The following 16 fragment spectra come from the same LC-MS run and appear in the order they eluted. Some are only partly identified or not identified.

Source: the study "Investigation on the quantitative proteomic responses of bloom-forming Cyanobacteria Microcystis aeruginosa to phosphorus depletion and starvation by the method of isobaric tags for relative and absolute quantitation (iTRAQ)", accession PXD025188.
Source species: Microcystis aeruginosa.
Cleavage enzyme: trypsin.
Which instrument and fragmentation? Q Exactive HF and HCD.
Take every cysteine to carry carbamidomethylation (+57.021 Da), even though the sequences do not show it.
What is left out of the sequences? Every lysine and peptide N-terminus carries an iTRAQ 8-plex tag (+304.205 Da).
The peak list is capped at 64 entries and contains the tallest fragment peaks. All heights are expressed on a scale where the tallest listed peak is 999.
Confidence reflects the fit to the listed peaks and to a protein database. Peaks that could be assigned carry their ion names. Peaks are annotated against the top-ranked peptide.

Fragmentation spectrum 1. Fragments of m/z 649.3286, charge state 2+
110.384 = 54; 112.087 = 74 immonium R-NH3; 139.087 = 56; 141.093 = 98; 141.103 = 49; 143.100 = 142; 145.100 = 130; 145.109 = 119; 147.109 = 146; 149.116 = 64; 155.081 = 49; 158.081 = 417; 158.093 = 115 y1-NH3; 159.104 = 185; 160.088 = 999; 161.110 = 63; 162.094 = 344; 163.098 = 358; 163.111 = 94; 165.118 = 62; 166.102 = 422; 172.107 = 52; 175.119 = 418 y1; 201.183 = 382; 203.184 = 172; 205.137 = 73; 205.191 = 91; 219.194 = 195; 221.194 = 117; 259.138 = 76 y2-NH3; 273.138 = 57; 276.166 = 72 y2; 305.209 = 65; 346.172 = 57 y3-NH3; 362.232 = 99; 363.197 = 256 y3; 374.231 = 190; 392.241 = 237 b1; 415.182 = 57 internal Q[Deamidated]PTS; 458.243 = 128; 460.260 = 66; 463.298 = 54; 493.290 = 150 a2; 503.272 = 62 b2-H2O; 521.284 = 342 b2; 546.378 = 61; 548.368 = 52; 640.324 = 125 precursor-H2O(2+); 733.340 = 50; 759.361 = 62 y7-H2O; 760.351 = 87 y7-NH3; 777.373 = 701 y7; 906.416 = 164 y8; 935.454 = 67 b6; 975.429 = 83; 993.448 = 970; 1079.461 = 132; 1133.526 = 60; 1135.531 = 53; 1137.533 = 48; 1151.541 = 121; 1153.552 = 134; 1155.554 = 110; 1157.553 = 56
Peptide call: SQ[Deamidated]PTSESTR (confident)

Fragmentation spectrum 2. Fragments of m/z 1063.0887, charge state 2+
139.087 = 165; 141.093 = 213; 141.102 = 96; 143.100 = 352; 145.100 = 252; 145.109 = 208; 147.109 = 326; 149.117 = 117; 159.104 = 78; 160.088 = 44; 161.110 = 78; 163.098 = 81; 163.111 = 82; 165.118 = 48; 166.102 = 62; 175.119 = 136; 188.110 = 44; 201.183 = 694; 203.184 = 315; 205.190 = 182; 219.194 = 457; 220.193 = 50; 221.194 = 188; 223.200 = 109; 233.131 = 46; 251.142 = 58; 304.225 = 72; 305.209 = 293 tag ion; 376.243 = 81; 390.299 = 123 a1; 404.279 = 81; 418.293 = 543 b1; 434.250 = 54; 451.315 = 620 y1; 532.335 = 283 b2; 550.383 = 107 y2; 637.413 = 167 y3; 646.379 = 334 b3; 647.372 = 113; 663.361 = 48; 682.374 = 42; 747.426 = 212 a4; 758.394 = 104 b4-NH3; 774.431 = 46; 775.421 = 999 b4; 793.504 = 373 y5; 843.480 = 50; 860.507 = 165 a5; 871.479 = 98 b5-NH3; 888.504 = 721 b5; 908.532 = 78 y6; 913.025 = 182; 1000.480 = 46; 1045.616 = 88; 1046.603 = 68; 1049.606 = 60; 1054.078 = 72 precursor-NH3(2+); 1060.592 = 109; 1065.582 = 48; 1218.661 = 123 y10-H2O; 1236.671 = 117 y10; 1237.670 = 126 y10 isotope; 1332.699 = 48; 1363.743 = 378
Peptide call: LNNELPGSSN[Deamidated]GVSVK selected as M+1 (fairly confident)

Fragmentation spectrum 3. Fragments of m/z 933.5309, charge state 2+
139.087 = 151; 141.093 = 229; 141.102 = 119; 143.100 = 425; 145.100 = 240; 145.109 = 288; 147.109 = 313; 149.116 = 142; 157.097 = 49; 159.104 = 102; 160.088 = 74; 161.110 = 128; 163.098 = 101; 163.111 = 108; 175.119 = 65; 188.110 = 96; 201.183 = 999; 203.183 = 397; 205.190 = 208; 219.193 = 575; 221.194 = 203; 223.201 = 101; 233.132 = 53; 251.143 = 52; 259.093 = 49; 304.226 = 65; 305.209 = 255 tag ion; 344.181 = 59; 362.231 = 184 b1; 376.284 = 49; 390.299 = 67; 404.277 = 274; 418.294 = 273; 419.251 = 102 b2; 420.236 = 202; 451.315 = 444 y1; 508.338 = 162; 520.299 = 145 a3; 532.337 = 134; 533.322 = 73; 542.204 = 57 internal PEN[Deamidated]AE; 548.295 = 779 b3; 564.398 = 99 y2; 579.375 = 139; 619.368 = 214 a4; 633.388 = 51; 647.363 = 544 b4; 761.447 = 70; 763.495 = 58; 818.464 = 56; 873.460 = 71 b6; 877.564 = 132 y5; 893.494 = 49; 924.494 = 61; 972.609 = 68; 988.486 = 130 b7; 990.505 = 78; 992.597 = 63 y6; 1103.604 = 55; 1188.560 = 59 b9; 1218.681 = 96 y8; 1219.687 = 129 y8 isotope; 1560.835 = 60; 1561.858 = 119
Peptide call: GGEVPEN[Deamidated]AEILK selected as M+1 (fairly confident)

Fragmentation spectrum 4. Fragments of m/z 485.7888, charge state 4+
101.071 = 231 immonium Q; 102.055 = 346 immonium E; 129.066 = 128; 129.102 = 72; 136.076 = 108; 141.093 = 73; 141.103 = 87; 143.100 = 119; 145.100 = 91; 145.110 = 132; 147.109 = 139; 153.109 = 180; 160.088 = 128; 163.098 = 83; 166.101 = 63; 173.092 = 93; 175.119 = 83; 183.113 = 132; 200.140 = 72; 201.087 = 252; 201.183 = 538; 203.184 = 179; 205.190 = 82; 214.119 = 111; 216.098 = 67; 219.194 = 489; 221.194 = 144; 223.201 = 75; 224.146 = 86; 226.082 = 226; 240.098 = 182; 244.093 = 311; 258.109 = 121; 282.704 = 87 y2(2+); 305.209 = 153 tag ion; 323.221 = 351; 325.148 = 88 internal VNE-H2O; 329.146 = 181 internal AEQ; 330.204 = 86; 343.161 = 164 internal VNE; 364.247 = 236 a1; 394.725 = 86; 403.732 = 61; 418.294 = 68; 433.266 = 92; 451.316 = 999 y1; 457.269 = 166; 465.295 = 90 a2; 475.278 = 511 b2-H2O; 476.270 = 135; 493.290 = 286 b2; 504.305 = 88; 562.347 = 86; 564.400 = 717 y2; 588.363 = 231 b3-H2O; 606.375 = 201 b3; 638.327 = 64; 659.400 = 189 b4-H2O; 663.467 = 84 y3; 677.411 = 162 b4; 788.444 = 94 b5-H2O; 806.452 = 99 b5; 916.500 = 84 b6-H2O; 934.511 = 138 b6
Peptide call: STIAEQVNEVLK selected as M+1 (confident)

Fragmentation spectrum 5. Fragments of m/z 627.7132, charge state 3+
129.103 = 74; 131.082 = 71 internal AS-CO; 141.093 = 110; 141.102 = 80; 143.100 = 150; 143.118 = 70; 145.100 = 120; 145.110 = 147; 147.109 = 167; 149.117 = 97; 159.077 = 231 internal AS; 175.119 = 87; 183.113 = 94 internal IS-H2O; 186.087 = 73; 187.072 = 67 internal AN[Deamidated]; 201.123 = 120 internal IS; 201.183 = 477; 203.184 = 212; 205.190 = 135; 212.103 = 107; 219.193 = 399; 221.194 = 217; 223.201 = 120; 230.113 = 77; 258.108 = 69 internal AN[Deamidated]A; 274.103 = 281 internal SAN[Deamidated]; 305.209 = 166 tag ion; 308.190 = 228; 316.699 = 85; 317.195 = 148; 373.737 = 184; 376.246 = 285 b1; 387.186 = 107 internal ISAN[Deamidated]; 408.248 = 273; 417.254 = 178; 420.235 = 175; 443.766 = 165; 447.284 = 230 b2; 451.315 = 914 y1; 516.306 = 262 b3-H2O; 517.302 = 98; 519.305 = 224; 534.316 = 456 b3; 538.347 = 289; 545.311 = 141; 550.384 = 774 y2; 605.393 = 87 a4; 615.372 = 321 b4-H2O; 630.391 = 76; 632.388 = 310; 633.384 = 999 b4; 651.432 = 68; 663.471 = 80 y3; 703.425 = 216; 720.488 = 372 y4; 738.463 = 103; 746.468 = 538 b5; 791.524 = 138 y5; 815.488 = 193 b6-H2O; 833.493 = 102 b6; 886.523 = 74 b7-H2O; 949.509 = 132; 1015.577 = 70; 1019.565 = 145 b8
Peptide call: AASVISAN[Deamidated]AAGIVK (fairly confident); AASVISANAAGIVK selected as M+1 (doubtful)
Either deamidation, or the instrument picked a heavier isotope.

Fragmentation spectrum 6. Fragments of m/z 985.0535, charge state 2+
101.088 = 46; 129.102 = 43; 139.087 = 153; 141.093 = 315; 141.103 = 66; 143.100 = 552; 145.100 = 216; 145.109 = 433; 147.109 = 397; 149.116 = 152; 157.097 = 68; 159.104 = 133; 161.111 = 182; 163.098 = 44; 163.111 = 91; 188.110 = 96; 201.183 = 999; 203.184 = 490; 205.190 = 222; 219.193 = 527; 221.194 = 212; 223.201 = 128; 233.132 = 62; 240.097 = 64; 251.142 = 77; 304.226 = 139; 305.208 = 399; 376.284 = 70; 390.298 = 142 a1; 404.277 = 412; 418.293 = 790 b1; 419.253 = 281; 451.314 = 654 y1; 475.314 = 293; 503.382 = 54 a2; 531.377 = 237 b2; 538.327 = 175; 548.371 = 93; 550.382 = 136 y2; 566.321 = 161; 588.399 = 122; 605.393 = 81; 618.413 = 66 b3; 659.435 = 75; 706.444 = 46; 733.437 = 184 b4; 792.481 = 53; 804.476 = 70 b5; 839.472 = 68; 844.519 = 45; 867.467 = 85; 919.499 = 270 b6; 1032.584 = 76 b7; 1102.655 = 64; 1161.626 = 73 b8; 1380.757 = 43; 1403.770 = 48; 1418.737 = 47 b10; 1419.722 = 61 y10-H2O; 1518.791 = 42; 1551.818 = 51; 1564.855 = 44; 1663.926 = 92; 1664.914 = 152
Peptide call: LLSDADLEQEVK selected as M+1 (fairly confident); LLSDADLEQ[Deamidated]EVK (doubtful)
Either deamidation, or the instrument picked a heavier isotope.

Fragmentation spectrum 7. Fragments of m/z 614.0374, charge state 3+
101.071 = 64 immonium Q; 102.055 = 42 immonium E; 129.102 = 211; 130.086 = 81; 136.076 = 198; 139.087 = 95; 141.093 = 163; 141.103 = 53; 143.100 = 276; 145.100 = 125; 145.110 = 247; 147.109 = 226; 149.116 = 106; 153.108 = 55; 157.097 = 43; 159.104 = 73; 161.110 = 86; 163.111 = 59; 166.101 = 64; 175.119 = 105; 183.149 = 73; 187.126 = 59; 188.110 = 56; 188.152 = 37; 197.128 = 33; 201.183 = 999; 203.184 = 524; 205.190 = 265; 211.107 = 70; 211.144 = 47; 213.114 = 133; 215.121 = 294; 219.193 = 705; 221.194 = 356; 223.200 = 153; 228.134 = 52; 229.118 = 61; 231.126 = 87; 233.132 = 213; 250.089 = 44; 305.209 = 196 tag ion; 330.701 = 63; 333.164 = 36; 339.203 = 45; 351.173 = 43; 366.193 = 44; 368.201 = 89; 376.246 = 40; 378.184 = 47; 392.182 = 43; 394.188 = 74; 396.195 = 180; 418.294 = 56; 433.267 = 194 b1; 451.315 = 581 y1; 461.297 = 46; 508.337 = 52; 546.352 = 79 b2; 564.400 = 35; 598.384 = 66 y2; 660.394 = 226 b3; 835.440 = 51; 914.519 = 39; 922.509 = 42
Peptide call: QINPLQLEFK selected as M+2 (tentative)

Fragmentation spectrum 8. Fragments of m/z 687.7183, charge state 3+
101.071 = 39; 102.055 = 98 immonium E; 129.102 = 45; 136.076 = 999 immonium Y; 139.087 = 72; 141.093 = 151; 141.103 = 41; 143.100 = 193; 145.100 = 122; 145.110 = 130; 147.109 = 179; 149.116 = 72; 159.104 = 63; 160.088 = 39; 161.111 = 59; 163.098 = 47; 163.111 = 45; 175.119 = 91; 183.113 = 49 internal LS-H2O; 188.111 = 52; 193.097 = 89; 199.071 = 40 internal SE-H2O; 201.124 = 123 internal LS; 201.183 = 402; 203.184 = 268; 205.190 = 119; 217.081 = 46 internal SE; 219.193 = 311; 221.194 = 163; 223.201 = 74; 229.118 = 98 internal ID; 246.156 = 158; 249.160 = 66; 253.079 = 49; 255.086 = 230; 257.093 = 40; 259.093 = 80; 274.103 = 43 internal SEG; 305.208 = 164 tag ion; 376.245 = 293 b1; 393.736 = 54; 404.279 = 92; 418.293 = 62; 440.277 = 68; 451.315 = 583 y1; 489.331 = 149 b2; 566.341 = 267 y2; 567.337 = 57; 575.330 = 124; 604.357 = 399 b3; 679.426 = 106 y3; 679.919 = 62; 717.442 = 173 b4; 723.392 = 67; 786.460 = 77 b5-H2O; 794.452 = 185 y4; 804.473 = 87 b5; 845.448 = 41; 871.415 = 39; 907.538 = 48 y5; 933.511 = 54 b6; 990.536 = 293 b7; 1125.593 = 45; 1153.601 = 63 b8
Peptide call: AIDLSEGYIDIDK selected as M+1 (confident)

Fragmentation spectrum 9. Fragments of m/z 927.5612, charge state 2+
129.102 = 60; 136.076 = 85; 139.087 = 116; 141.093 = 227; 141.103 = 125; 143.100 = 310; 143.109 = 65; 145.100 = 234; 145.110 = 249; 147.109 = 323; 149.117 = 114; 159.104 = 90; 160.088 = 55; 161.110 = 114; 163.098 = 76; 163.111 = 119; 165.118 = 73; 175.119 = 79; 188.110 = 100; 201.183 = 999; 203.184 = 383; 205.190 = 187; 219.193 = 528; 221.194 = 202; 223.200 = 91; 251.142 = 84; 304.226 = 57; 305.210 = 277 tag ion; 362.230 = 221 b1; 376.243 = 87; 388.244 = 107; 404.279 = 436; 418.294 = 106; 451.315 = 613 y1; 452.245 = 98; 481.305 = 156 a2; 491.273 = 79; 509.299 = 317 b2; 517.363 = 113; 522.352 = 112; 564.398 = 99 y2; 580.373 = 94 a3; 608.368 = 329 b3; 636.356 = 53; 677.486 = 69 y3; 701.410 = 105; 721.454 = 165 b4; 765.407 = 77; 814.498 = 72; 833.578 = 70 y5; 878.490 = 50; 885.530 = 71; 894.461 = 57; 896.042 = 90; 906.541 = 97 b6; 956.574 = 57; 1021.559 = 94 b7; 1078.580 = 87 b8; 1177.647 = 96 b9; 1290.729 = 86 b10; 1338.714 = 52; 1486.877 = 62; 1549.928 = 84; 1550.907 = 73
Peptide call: GFVLGQN[Deamidated]GVLLK (confident)

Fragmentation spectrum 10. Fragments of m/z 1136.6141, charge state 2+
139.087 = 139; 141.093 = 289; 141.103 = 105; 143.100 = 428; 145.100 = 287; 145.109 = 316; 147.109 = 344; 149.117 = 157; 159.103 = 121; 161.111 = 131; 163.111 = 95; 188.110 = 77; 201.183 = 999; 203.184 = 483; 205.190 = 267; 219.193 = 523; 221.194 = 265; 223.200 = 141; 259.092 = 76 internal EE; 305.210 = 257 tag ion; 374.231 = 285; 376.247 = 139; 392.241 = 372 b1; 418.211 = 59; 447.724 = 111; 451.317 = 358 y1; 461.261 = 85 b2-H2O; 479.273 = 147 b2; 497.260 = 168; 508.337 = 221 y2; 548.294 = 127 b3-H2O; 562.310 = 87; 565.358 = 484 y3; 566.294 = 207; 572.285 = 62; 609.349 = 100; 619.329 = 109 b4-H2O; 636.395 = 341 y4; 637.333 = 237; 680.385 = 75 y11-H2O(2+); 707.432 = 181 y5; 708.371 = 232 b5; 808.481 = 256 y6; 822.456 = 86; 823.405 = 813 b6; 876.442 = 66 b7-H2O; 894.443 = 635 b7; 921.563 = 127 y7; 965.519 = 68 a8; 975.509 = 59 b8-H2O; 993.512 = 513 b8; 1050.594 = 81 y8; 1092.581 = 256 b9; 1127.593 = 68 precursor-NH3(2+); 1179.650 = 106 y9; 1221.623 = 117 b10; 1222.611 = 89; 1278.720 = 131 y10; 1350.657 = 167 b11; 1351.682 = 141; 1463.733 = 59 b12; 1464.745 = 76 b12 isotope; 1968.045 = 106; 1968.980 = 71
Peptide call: SSSAADAVVEEITAAGGK selected as M+1 (confident)

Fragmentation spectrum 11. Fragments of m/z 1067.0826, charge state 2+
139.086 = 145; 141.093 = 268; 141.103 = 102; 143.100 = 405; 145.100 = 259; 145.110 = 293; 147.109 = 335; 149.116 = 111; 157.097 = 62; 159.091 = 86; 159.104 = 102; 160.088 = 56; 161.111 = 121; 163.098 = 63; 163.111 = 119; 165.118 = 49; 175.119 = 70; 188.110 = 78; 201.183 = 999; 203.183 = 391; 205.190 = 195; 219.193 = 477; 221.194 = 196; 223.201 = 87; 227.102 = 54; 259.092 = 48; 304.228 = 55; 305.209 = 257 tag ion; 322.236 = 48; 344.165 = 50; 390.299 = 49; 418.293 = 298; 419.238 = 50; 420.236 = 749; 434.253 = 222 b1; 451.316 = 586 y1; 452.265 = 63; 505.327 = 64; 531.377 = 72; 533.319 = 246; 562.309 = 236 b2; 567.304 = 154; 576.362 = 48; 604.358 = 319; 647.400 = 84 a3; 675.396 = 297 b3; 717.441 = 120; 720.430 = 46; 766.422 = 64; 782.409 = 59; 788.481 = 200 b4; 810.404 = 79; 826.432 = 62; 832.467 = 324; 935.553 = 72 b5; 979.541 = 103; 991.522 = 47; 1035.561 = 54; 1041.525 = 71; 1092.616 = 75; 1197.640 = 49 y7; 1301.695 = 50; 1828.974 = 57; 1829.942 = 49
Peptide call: EQLIFPEIEYDK selected as M+1 (confident)

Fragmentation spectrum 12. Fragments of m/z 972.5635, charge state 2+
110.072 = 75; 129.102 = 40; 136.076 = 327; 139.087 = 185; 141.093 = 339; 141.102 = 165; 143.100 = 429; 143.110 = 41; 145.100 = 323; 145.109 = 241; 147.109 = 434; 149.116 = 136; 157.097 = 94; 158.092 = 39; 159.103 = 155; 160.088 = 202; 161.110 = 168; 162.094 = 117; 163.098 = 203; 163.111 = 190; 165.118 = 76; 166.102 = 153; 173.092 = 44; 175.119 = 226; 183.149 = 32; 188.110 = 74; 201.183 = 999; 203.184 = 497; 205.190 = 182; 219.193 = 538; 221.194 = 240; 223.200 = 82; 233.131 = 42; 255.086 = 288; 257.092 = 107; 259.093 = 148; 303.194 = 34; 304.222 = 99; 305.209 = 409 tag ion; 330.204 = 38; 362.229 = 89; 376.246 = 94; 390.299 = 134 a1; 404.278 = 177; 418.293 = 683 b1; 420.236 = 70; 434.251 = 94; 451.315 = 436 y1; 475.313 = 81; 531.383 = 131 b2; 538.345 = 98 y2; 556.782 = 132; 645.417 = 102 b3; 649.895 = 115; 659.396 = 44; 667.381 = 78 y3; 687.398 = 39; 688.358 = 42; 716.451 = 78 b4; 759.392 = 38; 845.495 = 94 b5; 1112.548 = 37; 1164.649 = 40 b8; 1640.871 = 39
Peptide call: IINAEFTALESK (confident)

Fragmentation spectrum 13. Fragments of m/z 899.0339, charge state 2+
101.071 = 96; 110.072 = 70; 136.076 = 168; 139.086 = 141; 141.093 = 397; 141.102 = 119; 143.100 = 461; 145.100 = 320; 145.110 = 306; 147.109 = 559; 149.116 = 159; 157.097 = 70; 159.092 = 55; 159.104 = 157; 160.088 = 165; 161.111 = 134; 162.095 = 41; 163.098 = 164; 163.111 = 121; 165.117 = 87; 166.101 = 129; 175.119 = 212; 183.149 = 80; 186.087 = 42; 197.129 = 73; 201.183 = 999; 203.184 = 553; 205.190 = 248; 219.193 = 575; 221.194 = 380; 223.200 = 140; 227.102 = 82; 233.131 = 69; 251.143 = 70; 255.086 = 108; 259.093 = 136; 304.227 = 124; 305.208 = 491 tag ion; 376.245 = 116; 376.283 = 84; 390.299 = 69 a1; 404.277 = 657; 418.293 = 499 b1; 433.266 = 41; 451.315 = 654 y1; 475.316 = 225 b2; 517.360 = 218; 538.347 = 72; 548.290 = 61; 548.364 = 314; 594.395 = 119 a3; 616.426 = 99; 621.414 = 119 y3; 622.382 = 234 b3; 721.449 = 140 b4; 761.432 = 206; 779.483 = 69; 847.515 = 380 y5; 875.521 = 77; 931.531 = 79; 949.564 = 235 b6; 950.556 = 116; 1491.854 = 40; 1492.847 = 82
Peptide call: LGFVLDPEGIK selected as M+1 (fairly confident)

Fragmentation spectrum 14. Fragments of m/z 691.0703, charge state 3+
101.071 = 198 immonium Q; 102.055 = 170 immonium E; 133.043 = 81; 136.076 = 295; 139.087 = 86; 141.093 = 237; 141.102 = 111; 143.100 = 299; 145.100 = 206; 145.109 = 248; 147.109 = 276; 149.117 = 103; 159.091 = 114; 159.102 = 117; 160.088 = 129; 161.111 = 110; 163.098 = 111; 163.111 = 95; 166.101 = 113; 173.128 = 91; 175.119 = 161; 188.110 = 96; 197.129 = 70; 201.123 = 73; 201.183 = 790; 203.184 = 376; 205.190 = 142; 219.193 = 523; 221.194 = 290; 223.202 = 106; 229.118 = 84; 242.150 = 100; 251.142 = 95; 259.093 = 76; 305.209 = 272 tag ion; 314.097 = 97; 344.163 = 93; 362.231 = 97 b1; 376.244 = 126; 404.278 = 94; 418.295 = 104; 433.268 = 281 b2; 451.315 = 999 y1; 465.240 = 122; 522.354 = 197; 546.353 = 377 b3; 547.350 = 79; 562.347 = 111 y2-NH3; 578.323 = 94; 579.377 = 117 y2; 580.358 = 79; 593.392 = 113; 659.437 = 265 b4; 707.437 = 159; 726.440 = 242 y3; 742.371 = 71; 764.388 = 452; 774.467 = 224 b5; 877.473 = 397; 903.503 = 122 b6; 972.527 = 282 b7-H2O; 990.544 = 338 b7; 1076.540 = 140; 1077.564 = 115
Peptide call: GALLN[Deamidated]ESIQIFQK selected as M+1 (fairly confident)

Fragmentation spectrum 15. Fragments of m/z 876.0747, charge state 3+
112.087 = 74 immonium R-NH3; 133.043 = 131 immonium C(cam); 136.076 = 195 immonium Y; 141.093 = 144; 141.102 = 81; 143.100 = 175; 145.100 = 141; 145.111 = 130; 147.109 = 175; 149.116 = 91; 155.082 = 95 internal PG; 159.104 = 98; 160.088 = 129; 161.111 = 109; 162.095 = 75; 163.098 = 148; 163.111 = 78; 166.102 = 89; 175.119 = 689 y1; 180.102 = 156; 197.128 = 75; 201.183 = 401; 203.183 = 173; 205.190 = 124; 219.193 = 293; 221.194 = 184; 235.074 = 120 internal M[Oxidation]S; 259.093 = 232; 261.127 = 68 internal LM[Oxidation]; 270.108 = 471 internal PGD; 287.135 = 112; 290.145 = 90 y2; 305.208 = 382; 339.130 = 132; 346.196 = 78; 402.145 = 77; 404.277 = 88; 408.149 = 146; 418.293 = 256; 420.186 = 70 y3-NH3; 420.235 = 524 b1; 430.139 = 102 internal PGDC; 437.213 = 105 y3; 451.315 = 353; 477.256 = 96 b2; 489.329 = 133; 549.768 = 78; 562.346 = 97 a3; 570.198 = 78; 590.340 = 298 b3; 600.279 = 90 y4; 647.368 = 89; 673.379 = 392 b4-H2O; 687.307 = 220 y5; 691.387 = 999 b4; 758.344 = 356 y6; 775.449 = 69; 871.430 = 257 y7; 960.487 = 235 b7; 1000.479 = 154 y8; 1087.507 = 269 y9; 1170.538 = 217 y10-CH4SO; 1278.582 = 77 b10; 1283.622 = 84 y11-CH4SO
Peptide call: N[Deamidated]GITPGDCSALM[Oxidation]SEIASYFDR selected as M+1 (fairly confident)

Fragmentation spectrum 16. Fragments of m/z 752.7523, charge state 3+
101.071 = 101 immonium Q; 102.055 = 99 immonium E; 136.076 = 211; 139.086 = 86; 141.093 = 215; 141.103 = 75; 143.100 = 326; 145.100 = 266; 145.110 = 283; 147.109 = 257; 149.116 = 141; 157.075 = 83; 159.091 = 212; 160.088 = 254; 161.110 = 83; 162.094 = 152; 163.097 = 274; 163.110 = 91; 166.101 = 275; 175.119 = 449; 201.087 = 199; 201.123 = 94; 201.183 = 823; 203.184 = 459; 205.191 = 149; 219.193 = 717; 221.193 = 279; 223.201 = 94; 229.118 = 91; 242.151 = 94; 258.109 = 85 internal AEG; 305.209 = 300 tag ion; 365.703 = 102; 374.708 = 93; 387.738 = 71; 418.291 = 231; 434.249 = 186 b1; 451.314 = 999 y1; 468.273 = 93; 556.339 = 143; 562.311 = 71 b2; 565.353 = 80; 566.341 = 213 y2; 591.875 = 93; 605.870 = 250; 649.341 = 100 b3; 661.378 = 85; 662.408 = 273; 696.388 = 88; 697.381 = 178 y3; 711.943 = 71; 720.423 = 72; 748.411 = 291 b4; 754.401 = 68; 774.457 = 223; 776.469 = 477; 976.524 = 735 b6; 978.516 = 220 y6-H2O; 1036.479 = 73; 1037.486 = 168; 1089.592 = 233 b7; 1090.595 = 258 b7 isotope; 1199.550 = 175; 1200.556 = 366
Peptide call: EQSVLDLVAEGLMN[Deamidated]K selected as M+1 (fairly confident)